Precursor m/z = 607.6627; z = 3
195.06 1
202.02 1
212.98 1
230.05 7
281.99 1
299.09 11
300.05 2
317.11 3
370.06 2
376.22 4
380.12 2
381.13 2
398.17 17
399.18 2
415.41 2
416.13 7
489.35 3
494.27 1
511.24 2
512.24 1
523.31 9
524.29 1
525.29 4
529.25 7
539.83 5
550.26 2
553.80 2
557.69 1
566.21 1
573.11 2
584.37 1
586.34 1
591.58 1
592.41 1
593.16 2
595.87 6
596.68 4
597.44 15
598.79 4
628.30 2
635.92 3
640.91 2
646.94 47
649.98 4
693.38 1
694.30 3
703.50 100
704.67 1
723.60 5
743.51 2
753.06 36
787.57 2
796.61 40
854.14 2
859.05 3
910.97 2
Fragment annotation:
mz,ion
376.22,y(1) +K[+229.1629]
523.31,y(2) +F
489.35,y(6)^2
539.83,y(7)^2 +T
597.44,y(8)^2 +D
646.94,y(9)^2 +V
703.50,y(10)^2 +I
753.06,y(11)^2 +V
796.61,y(12)^2 +S
230.05,b(2) +ND
317.11,b(3) +S
416.13,b(4) +V
529.25,b(5) +I
628.30,b(6) +V
649.98,b(12)^2
723.60,b(13)^2 +F
787.57,y(12)-H2O^2
299.09,b(3)-H2O
398.17,b(4)-H2O
511.24,b(5)-H2O
524.29,y(2)+i
Hits:
1) NDSVIVDTFHGLFK[+229.1629] (99%)
PTMs: a TMT 6/10/11-plex tag on K14
Calculated monoisotopic mass: 1819.9671 Da
Precursor mass error: -0.5 ppm
Bond coverage: 9 of 13
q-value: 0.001
Observed mass: 1819.966 Da

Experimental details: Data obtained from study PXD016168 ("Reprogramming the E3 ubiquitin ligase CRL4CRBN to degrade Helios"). Derived from Homo sapiens. The sample: run type: fraction series; strain: Jurkat; material: cells; health: T-cell acute lymphoblastic leukemia cell line; time: 4 hours; tmt channels: vehicle (DMSO) x3, ALV1 1 µM, ALV2 1 µM; fraction: 5. Digestion was done with trypsin. Instrument: Orbitrap Fusion Lumos, CID. The fragment scans are low resolution (about ±0.5 m/z).